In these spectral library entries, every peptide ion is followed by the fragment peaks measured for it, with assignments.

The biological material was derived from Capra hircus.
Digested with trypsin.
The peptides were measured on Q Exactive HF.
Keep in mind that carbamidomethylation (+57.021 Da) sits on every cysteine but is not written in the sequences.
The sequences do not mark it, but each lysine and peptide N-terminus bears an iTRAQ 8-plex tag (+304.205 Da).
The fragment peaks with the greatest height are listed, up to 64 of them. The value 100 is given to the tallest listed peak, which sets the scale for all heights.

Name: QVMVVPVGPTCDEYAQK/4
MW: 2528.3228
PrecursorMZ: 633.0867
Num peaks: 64
101.071 9 Imm-Q
102.055 8 Imm-E
104.053 39 Imm-M
127.087 10 internal GP-CO
133.043 8 Imm-C(cam)
136.076 73 Imm-Y
139.086 5
141.093 5
145.101 7
147.109 12
149.117 5
153.108 5
155.082 9 internal GP
169.133 27 internal VP-CO
171.113 4 internal PT-CO
197.129 10 internal VP
199.107 5 internal PT
201.182 20
203.184 12
205.190 8
217.138 5
219.192 16
221.194 12
223.201 8
238.119 6 internal GPT-H2O
245.076 5 internal DE
254.150 11 internal PVG
256.129 9 internal GPT
258.144 5
266.672 11
276.065 7 internal CD
281.185 11
305.209 11 tag ion
332.192 10
344.164 5
405.107 9 internal CDE
405.270 4 a(1)
433.267 68 b(1)
434.254 5
451.314 51 y(1)
474.165 13 internal PTCD
504.341 12 a(2)
531.186 7
531.337 7
532.335 100 b(2)
561.361 8 y(2)-H2O
562.347 22 y(2)-NH3
579.373 19 y(2)
603.201 5 internal PTCDE
615.373 4
635.379 11 a(3)
650.409 27 y(3)
662.375 8
663.376 100 b(3)
727.302 11
734.449 10 a(4)
761.448 6
762.445 76 b(4)
813.479 10 y(4)
856.353 13
861.513 30 b(5)
942.516 6 y(5)
1057.576 6
1217.565 5 y(7)
Estimated probability: 99%

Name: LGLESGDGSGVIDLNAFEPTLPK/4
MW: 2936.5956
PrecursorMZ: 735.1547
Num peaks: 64
102.055 9 Imm-E
129.102 7 internal GV-CO
139.087 3
141.092 5
145.061 6 internal SG
145.100 7
147.109 8
149.117 4
157.097 3 internal GV
158.092 4 internal NA-CO
171.113 8 internal GL
181.097 20 internal PT-H2O
186.087 6 internal NA
191.118 4 internal AF-CO
199.108 10 internal PT
201.125 7
201.182 9
203.184 8
205.190 4
209.092 3
219.113 3 internal AF
219.192 10
221.194 9
223.200 5
228.134 5 internal LN
229.118 9 internal ID
260.087 4 internal SGD
274.687 31 y(2)++
277.119 6 internal FE
294.182 7
299.171 4 internal LNA
305.208 10
317.109 3 internal SGDG
333.156 5 internal NAF
343.162 8 internal DLN
390.300 3 a(1)
414.197 9 internal DLNA
418.293 30 b(1)
430.280 4 y(5)++
451.314 25 y(1)
475.314 25 b(2)
527.283 4
547.370 4
548.367 100 y(2)
560.405 7 a(3)
571.291 4
580.296 8
588.398 23 b(3)
615.830 3
661.451 8 y(3)
717.441 26 b(4)
762.500 3 y(4)
804.473 8 b(5)
859.552 23 y(5)
861.500 4 b(6)
901.979 3
976.521 14 b(7)
1033.546 6 b(8)
1102.564 3 b(9)-H2O
1120.573 5 b(9)
1159.588 8 b(10)-H2O
1177.597 23 b(10)
1276.666 10 b(11)
1504.783 3 b(13)
Estimated probability: 99%

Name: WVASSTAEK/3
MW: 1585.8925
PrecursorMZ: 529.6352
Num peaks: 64
102.055 12 Imm-E
129.066 6
129.102 6
130.065 12
130.086 4
139.087 7
141.092 13
143.107 6
145.099 21
147.109 21
149.117 7
153.066 5
153.108 14
157.060 3
159.077 7 internal AS
159.092 7 Imm-W
159.106 3
163.111 6
171.077 9
172.125 5
173.092 13 internal TA
196.108 4
201.088 4 internal AE
201.183 29
203.184 24
205.190 11
210.087 4
219.192 22
221.194 17
223.201 7
224.103 4
227.107 6
229.116 5
240.098 5
246.149 7
258.110 4
258.148 6
281.684 7
295.682 7
305.208 20 tag ion
311.137 4
331.201 8
344.168 5
362.232 5
416.214 6
430.213 4
451.314 49 y(1)
461.297 10
463.294 18 a(1)
490.290 5
491.288 100 b(1)
562.353 21
580.358 32 y(2)
589.354 5
590.357 61 b(2)
633.391 4
651.394 20 y(3)
661.394 31 b(3)
730.412 9 b(4)-H2O
748.426 7 b(4)
752.447 6 y(4)
799.436 4
817.446 9 b(5)-H2O
918.496 6 b(6)-H2O
Estimated probability: 99%

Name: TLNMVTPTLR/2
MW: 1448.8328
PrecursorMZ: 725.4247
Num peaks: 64
104.053 9 Imm-M
110.072 17
112.087 8 Imm-R-NH3
136.076 11
141.093 13
141.104 7
143.103 8
145.100 14
147.109 15
149.117 7
157.097 7
158.093 10 y(1)-NH3
163.112 13
165.118 8
171.113 8 internal TP-CO
175.119 67 y(1)
175.136 7
181.097 10 internal TP-H2O
199.107 10 internal TP
201.123 9 internal VT
201.182 47
203.184 27
205.191 8
215.141 9 internal TL
219.193 18
221.195 15
228.133 7 internal LN
271.178 9 y(2)-NH3
273.163 9
282.146 7
305.207 10
329.183 13
333.167 21
362.232 16
388.246 33
406.257 25 b(1)
415.198 8
425.215 14
451.316 9
460.225 7
469.278 36 y(4)-NH3
486.305 28 y(4)
519.343 11 b(2)
570.316 10
587.351 17 y(5)
633.382 36 b(3)
686.418 16 y(6)
716.911 9 prec-NH3++
736.431 7 a(4)
764.422 23 b(4)
817.459 23 y(7)
863.497 15 b(5)
914.472 9 y(8)-NH3
931.503 34 y(8)
1000.562 8
1044.584 37 y(9)
1101.608 28
1127.617 8
1145.638 100
1231.648 9
1285.721 7
1303.729 14
1307.736 15
1309.756 7
Estimated probability: 99%

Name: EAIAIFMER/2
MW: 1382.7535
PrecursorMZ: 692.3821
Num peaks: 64
102.056 8 Imm-E
104.053 12 Imm-M
110.071 22
112.087 10 Imm-R-NH3
136.075 9
139.086 12
141.092 8
141.103 12
145.100 14
147.109 19
157.133 9 internal AI-CO
158.092 14 y(1)-NH3
159.105 8
163.112 18
165.118 10
175.119 93 y(1)
185.129 14 internal AI
201.182 55
203.183 28
205.190 22
219.192 13
221.195 13
223.201 8
227.413 7
251.121 10
256.163 20 internal AIA
261.092 8 internal ME
269.126 10
287.103 7
287.138 9 y(2)-NH3
304.161 10 y(2)
304.224 7
305.210 13 tag ion
314.171 14
332.198 11 internal AIF
372.199 7
385.208 24
406.259 11 a(1)
418.176 15 y(3)-NH3
434.252 63 b(1)
451.315 16
471.225 7
477.295 9 a(2)
498.295 7
505.289 45 b(2)
565.244 13 y(4)-NH3
582.269 20 y(4)
590.380 8 a(3)
618.375 28 b(3)
689.409 53 b(4)
695.353 13 y(5)
766.390 38 y(6)
802.496 27 b(5)
879.478 23 y(7)
949.555 8 b(6)
950.512 58 y(8)
1061.549 15
1079.556 100
1165.582 14
1225.674 9
1235.646 15
1237.656 12
1241.654 20
1243.676 24
Estimated probability: 99%